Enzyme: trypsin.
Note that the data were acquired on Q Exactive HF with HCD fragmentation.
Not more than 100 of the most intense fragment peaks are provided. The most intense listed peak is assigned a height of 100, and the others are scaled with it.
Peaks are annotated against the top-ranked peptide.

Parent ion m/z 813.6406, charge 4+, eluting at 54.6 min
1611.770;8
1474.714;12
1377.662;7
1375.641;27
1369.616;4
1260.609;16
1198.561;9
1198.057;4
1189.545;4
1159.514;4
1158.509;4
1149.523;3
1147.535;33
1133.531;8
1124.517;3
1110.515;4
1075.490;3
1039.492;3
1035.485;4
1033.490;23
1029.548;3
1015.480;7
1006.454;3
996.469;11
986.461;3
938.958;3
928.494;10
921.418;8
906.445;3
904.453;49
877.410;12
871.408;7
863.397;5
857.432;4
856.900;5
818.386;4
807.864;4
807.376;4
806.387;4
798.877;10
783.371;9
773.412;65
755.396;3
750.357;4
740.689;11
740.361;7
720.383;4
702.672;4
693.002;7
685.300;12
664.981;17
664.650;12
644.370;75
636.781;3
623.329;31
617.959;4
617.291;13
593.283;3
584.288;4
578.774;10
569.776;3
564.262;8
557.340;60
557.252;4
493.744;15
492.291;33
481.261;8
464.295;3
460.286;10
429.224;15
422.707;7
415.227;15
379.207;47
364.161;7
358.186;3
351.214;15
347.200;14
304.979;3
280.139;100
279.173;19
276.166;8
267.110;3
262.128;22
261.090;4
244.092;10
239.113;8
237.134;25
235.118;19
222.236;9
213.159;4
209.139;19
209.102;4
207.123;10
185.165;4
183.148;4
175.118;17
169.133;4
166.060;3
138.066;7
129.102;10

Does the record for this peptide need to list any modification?
No, none.

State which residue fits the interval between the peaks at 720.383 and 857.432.
gap=137.049; residue=histidine (H); residue mass=137.059

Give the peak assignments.
175.118	y1
276.166	y2
347.200	y3
460.286	y4
557.340	y5
279.173	y5²⁺
644.370	y6
773.412	y7
904.453	y8
1033.490	y9
1147.535	y10
1260.609	y11
1375.641	y12
1474.714	y13
1611.770	y14
806.387	y14²⁺
617.291	y16³⁺
1039.492	y18²⁺
1133.531	y20²⁺
1198.057	y21²⁺
280.139	b3
379.207	b4
492.291	b5
623.329	b6
720.383	b7
857.432	b8
429.224	b8²⁺
493.744	b9²⁺
593.283	b16³⁺
938.958	b17²⁺
996.469	b18²⁺
664.650	b18³⁺
740.361	b20³⁺
783.371	b21³⁺
755.396	y7-H2O
1015.480	y9-H2O
1124.517	y20-H2O²⁺
1189.545	y21-NH3²⁺
262.128	b3-H2O
578.774	b11-H2O²⁺
351.214	a4
464.295	a5
185.165	VL-CO internal
207.123	PH-CO internal
209.102	AH internal
209.139	HV-CO internal
213.159	VL internal
235.118	PH internal
237.134	HV internal
239.113	HT internal
244.092	NE internal
261.090	EM internal
267.110	HE internal
364.161	PHE internal
664.981	b18³⁺ M+1
740.689	b20³⁺ M+1
1198.561	y21²⁺ M+1

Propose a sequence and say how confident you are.
AAHVLMPHESTVEHTHVDINEMESPLATR (prob. 99%)

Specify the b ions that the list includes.
b3, b4, b5, b6, b7, b8, b9, b16, b17, b18, b20 and b21.